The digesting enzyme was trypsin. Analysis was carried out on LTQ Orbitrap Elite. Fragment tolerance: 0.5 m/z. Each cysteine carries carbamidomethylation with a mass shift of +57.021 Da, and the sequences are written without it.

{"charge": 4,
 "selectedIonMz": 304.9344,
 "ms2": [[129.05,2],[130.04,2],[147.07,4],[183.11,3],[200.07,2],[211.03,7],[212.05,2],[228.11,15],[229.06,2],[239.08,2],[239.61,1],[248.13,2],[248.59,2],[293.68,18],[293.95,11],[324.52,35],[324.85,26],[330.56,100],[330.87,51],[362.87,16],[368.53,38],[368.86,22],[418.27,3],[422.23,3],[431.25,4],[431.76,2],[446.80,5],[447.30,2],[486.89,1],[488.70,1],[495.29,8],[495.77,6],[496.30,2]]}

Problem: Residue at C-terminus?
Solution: K = lysine.

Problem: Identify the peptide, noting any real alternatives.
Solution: {"LNPGVKLPNHK": "99%"}

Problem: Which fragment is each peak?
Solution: y1 +K = 147.07, y4++ +PNH = 248.13, y7++ +VKL = 418.27, y8++ +G = 446.80, y9+++ +P = 330.56, b2 +LN = 228.11, y6++ or y10+++ = 368.53